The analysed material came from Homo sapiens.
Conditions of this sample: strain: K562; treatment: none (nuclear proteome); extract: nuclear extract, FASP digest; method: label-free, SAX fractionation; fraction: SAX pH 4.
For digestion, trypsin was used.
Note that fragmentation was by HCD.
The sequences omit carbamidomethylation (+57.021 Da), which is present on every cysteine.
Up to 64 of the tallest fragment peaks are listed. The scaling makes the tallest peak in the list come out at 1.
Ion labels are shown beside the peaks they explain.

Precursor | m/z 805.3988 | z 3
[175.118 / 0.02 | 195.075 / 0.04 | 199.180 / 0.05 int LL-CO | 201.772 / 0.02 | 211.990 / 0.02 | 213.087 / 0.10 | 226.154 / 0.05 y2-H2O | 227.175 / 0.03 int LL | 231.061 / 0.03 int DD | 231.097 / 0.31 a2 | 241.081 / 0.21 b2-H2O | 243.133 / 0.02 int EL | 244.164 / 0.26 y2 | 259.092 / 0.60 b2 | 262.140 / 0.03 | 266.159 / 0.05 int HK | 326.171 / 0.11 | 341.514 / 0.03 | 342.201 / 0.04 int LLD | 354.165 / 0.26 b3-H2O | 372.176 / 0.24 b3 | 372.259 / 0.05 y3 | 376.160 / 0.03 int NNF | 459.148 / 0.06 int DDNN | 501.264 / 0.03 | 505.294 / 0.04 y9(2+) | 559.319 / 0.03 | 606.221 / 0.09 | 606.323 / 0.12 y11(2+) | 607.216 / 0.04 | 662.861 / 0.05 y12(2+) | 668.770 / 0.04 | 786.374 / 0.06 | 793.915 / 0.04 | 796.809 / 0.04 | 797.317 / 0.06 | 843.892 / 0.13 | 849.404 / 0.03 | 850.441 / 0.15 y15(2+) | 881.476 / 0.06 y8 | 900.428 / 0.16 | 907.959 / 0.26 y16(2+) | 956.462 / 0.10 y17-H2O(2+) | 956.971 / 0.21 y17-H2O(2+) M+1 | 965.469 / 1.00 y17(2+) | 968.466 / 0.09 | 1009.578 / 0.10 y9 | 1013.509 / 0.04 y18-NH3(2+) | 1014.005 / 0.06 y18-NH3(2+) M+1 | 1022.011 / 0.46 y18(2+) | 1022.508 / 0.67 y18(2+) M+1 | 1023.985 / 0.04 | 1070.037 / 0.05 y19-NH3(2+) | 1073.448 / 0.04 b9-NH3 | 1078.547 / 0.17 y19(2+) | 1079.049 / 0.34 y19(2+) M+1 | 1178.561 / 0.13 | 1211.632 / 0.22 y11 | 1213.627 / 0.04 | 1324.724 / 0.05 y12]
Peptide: EELLDDNNFISDKESGVHKPK [99%]
Formula: C104H164N28O38; Theoretical neutral mass: 2413.1761 Da; Mass error: -0.6 ppm; Share of listed intensity explained: 82%; Cleavages seen: 11 of 20; Taxon: Homo sapiens; Residues whose order the peaks leave open: N7-F9, S11-D12, E14-H18, P20-K21